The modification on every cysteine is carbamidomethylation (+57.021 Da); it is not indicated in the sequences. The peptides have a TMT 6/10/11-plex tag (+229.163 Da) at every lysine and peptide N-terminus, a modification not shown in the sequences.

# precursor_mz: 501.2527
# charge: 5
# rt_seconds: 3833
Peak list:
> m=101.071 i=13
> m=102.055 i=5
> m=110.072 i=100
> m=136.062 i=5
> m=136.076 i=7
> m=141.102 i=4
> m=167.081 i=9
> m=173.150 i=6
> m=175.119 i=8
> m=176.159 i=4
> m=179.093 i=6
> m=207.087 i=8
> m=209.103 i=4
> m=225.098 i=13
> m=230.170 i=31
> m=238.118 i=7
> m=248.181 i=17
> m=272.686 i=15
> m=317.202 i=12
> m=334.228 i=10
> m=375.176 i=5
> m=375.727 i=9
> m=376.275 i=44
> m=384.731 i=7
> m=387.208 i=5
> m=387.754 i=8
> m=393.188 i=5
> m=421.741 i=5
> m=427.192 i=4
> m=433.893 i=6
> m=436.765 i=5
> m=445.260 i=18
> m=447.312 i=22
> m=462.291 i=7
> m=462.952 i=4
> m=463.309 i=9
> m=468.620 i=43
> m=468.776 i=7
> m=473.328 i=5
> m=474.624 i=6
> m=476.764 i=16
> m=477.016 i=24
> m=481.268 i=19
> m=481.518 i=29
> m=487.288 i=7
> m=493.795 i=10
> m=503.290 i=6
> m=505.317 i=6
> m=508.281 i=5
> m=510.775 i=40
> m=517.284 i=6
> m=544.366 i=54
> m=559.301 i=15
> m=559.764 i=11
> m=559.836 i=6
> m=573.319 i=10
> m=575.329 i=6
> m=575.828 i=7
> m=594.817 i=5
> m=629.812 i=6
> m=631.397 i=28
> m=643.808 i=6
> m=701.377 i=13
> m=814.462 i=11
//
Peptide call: SQQQLHS(ph)PALS(ph)PAHSPAK
Estimated confidence: 99%
PTMs: phosphorylation on S7 and phosphorylation on S11; Calculated monoisotopic mass: 2501.2235 Da; Mass error: +1.4 ppm; Matched intensity: 59%; Cleavages seen: 13 of 17; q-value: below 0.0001; Stretches of unproven order: H6-S7, P8-A9, L10-S11, P12-A13
Interpreted peaks: 101.071 -> Imm-Q, 110.072 -> Imm-H, 207.087 -> HS-H2O internal, 209.103 -> AH internal, 225.098 -> HS internal, 230.170 -> whole tag, 272.686 -> y3++, 317.202 -> b1+, 375.727 -> y5-H2O++, 376.275 -> y1+, 384.731 -> y5++, 393.188 -> PAHS internal, 445.260 -> b2+, 447.312 -> y2+, 468.776 -> y7++, 503.290 -> y8-H3PO4++, 510.775 -> b7-H3PO4++, 544.366 -> y3+, 559.301 -> b8-H3PO4++, 559.764 -> b7++, 573.319 -> b3+, 594.817 -> b9-H3PO4++, 631.397 -> y4+, 643.808 -> b9++, 701.377 -> b4+, 814.462 -> b5+

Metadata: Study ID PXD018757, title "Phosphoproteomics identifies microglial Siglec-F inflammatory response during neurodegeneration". Sample from Mus musculus. Experimental condition: method: TMT labelled, phosphopeptide enrichment, LC-MS/MS. Enzymatic digestion was performed using trypsin. Method used for fragmentation: HCD.